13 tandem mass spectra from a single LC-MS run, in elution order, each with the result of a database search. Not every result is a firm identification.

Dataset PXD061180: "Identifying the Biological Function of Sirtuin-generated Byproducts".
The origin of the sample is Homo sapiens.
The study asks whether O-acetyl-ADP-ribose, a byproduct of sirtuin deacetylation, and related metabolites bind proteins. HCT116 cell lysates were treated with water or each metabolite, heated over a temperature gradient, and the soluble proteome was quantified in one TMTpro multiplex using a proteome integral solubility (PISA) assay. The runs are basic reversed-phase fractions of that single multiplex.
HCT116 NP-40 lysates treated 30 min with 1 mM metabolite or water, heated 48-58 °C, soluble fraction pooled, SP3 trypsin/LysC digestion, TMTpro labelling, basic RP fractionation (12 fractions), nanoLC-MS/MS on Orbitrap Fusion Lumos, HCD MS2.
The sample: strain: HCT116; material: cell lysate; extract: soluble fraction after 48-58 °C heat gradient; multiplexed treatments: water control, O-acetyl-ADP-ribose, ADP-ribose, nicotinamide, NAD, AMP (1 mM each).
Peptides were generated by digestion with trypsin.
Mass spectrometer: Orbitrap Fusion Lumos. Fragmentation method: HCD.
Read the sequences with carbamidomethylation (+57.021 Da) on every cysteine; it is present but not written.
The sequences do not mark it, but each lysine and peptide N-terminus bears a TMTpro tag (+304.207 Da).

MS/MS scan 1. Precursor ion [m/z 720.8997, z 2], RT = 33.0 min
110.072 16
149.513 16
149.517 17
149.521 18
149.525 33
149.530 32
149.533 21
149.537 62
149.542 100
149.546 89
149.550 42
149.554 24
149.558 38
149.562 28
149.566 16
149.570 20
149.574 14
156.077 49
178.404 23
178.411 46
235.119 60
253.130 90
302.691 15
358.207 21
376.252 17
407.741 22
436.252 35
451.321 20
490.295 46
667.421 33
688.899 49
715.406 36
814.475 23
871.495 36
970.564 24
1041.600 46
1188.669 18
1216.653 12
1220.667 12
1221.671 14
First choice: ANPQVGVAFPH 0.99
Ions assigned:
m/z 110.072: immonium H
m/z 156.077: y1+
m/z 235.119: y2-H2O+
m/z 253.130: y2+
m/z 376.252: b1+
m/z 490.295: b2+
m/z 715.406: b4+
m/z 814.475: b5+
m/z 871.495: b6+
m/z 970.564: b7+
m/z 1041.600: b8+
m/z 1188.669: b9+

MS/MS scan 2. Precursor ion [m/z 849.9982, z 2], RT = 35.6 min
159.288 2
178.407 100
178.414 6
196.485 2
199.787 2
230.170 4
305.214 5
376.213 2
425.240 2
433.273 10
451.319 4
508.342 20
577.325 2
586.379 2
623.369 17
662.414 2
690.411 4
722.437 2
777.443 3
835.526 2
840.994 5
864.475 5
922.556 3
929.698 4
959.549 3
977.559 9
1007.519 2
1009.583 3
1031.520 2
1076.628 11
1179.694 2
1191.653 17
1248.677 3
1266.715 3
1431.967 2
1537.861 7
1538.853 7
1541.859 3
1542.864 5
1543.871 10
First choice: QSGLSSLVN[Deamidated]GK 0.99
Ions assigned:
m/z 305.214: cleaved tag
m/z 433.273: b1+
m/z 451.319: y1+
m/z 508.342: y2+
m/z 577.325: b3+
m/z 623.369: y3+
m/z 662.414: a4+
m/z 690.411: b4+
m/z 722.437: y4+
m/z 777.443: b5+
m/z 835.526: y5+
m/z 840.994: parent-H2O++
m/z 864.475: b6+
m/z 922.556: y6+
m/z 959.549: b7-H2O+
m/z 977.559: b7+
m/z 1009.583: y7+
m/z 1076.628: b8+
m/z 1179.694: y9+
m/z 1191.653: b9+
m/z 1248.677: b10+
m/z 1266.715: y10+

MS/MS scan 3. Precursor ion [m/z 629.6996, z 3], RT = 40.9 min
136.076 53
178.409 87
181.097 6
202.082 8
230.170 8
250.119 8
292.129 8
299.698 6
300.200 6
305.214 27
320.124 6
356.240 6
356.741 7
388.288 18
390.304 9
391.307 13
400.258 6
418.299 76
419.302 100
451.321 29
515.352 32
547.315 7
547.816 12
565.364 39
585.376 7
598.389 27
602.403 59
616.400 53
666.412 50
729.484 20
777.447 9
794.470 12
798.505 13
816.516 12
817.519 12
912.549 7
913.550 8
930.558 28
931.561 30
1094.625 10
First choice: PLTLSNYQTNK 0.95
Ions assigned:
m/z 136.076: immonium Y
m/z 202.082: internal-SN
m/z 292.129: internal-YQ
m/z 305.214: cleaved tag
m/z 451.321: y1+
m/z 515.352: b2+
m/z 565.364: y2+
m/z 598.389: b3-H2O+
m/z 616.400: b3+
m/z 666.412: y3+
m/z 729.484: b4+
m/z 777.447: y4-NH3+
m/z 794.470: y4+
m/z 798.505: b5-H2O+
m/z 816.516: b5+
m/z 817.519: b5+ 13C
m/z 912.549: b6-H2O+
m/z 930.558: b6+
m/z 931.561: b6+ 13C

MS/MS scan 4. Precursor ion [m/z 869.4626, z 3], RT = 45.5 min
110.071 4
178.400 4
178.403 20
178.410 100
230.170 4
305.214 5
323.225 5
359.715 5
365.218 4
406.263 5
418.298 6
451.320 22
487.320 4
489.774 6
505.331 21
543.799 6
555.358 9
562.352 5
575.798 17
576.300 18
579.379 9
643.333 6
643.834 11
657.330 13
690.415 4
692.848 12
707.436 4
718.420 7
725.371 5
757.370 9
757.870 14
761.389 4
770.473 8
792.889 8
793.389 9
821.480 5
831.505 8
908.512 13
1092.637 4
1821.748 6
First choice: LHYIM[Oxidation]GDYAEALSNQQK with an M+1 precursor 0.99
Ions assigned:
m/z 110.071: immonium H
m/z 305.214: cleaved tag
m/z 359.715: b3++
m/z 418.298: b1+
m/z 451.320: y1+
m/z 489.774: b5++
m/z 555.358: b2+
m/z 562.352: y2-NH3+
m/z 575.798: b7++
m/z 576.300: b7++ 13C
m/z 579.379: y2+
m/z 657.330: b8++
m/z 692.848: b9++
m/z 707.436: y3+
m/z 718.420: b3+
m/z 757.370: b10++
m/z 757.870: b10++ 13C
m/z 792.889: b11++
m/z 793.389: b11++ 13C
m/z 821.480: y4+
m/z 831.505: b4+
m/z 908.512: y5+
m/z 1092.637: y7+

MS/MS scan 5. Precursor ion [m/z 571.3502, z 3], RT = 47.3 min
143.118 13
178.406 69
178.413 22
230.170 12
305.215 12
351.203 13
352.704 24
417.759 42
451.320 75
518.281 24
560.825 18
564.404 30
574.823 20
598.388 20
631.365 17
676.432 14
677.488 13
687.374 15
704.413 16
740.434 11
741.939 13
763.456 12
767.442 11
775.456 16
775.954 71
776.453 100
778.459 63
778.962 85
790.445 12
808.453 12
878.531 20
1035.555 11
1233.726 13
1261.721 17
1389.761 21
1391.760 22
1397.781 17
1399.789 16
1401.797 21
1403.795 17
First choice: RNEIW[Dioxidation]LLK 0.90
Ions assigned:
m/z 305.215: cleaved tag
m/z 352.704: b3++
m/z 451.320: y1+
m/z 518.281: b5++
m/z 564.404: y2+
m/z 574.823: b6++
m/z 631.365: b7++
m/z 677.488: y3+
m/z 687.374: b3-NH3+
m/z 878.531: y4-NH3+
m/z 1035.555: b5+
m/z 1233.726: y7-H2O+
m/z 1261.721: b7+

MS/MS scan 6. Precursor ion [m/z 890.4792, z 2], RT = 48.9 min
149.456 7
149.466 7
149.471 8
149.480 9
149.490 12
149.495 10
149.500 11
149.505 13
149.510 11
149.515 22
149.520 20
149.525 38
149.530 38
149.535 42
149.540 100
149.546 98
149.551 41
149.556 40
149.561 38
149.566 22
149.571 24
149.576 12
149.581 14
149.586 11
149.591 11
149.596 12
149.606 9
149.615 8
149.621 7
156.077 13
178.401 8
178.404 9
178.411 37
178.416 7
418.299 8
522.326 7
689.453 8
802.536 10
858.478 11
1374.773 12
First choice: ITGIITTGSTM[Oxidation]VEH 0.60
Ions assigned:
m/z 156.077: y1+
m/z 418.299: b1+
m/z 689.453: b4+
m/z 802.536: b5+
m/z 858.478: parent-CH4SO++

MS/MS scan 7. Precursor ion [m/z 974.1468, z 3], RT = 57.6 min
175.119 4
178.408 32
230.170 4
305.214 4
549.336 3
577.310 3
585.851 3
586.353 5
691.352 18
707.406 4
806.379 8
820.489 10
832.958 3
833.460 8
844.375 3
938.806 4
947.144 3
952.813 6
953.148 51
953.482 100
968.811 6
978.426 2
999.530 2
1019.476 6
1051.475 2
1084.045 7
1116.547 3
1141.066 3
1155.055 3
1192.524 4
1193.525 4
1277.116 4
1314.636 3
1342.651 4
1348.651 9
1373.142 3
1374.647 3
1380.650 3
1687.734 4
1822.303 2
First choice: PFGTLPPRPPGQDTSM[Oxidation]DDNPFGTR 0.90
Ions assigned:
m/z 175.119: y1+
m/z 305.214: cleaved tag
m/z 549.336: b2+
m/z 577.310: y5+
m/z 585.851: b8++
m/z 691.352: y6+
m/z 707.406: b4+
m/z 806.379: y7+
m/z 820.489: b5+
m/z 832.958: b13++
m/z 952.813: parent-CH4SO+++
m/z 1192.524: y11-CH4SO+
m/z 1193.525: y11-CH4SO+ 13C

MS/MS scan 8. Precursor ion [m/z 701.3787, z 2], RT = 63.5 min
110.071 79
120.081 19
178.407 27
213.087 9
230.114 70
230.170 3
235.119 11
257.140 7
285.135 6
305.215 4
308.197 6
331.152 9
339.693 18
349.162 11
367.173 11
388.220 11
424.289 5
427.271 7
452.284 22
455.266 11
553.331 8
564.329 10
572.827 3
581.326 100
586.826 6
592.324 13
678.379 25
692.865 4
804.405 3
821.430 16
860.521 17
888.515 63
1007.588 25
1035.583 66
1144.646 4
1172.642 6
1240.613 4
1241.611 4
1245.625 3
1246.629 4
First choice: FEPPLFHPN 0.99
Ions assigned:
m/z 110.071: immonium H
m/z 120.081: immonium F
m/z 213.087: y2-NH3+
m/z 230.114: y2+
m/z 235.119: internal-HP
m/z 257.140: internal-FH-CO
m/z 285.135: internal-FH
m/z 305.215: cleaved tag
m/z 308.197: internal-PPL
m/z 349.162: y3-H2O+
m/z 367.173: y3+
m/z 424.289: a1+
m/z 452.284: b1+
m/z 455.266: internal-PPLF
m/z 553.331: a2+
m/z 581.326: b2+
m/z 586.826: b7++
m/z 592.324: internal-PPLFH
m/z 678.379: b3+
m/z 692.865: parent-NH3++
m/z 804.405: y7-NH3+
m/z 821.430: y7+
m/z 860.521: a5+
m/z 888.515: b5+
m/z 1007.588: a6+
m/z 1035.583: b6+
m/z 1144.646: a7+
m/z 1172.642: b7+

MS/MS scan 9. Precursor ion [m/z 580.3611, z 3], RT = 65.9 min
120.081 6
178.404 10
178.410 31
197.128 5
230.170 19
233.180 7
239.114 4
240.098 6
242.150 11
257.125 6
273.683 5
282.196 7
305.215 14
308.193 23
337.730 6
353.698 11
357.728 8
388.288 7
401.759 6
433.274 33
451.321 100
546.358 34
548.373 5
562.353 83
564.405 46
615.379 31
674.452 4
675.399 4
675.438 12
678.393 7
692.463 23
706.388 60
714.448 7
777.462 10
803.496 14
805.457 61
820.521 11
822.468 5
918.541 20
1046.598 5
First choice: QLCVLQQLK with an M+1 precursor 0.90
Ions assigned:
m/z 242.150: internal-LQ
m/z 257.125: internal-QQ
m/z 305.215: cleaved tag
m/z 433.274: b1+
m/z 451.321: y1+
m/z 546.358: b2+
m/z 564.405: y2+
m/z 674.452: y3-H2O+
m/z 675.438: y3-NH3+
m/z 678.393: a3+
m/z 692.463: y3+
m/z 706.388: b3+
m/z 777.462: a4+
m/z 803.496: y4-NH3+
m/z 805.457: b4+
m/z 820.521: y4+
m/z 918.541: b5+
m/z 1046.598: b6+

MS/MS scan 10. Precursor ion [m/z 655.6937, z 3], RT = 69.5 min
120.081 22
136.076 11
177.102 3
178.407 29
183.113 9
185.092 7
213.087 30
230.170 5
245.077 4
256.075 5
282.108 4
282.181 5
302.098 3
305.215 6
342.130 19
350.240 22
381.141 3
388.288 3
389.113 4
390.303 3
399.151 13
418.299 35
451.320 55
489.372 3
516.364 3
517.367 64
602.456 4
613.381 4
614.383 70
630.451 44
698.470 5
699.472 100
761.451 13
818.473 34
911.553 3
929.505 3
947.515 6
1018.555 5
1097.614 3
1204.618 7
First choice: LVICP[Oxidation]DEGFYK 0.75
Ions assigned:
m/z 120.081: immonium F
m/z 136.076: immonium Y
m/z 245.077: internal-DE
m/z 302.098: internal-DEG
m/z 305.215: cleaved tag
m/z 389.113: internal-CP[Oxidation]D
m/z 390.303: a1+
m/z 418.299: b1+
m/z 451.320: y1+
m/z 489.372: a2+
m/z 517.367: b2+
m/z 602.456: a3+
m/z 614.383: y2+
m/z 630.451: b3+
m/z 761.451: y3+
m/z 818.473: y4+
m/z 929.505: y5-H2O+
m/z 947.515: y5+
m/z 1018.555: b6+
m/z 1204.618: b8+

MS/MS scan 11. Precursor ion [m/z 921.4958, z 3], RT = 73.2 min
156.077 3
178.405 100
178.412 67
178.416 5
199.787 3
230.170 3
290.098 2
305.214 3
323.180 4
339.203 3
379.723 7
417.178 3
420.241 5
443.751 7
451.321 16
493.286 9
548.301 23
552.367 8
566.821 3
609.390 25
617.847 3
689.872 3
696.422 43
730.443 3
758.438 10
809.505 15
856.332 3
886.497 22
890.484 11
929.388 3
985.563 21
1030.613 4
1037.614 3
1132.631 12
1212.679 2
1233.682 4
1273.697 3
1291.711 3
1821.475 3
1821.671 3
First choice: DQPLQVFTGSSSSSDLISGTK 0.99
Ions assigned:
m/z 290.098: internal-SSD
m/z 305.214: cleaved tag
m/z 339.203: internal-QPL
m/z 420.241: b1+
m/z 451.321: y1+
m/z 548.301: b2+
m/z 552.367: y2+
m/z 609.390: y3+
m/z 696.422: y4+
m/z 730.443: a4+
m/z 758.438: b4+
m/z 809.505: y5+
m/z 886.497: b5+
m/z 985.563: b6+
m/z 1037.614: y7+
m/z 1132.631: b7+
m/z 1233.682: b8+

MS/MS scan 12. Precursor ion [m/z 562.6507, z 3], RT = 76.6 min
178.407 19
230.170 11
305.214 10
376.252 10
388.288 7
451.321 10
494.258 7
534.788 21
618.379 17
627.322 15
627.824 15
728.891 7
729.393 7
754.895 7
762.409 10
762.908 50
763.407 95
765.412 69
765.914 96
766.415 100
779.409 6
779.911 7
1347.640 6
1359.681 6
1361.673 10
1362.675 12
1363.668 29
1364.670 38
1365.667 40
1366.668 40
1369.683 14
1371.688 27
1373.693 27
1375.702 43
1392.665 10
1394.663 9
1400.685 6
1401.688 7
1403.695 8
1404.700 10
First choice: no confident match

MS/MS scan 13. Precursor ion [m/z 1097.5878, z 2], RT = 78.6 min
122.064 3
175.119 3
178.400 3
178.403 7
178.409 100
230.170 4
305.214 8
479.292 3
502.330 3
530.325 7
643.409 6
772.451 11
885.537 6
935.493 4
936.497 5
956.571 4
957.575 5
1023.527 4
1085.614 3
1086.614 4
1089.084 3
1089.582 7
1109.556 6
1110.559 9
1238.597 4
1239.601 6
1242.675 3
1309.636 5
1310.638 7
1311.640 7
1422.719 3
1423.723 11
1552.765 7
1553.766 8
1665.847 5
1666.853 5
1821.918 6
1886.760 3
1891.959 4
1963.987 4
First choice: PQLELAESSPAASFLSSR 0.90
Ions assigned:
m/z 175.119: y1+
m/z 305.214: cleaved tag
m/z 502.330: a2+
m/z 530.325: b2+
m/z 643.409: b3+
m/z 772.451: b4+
m/z 885.537: b5+
m/z 935.493: y9+
m/z 936.497: y9+ 13C
m/z 956.571: b6+
m/z 1085.614: b7+
m/z 1086.614: b7+ 13C
m/z 1109.556: y11+
m/z 1238.597: y12+
m/z 1309.636: y13+
m/z 1310.638: y13+ 13C
m/z 1311.640: y13+ 13C2
m/z 1422.719: y14+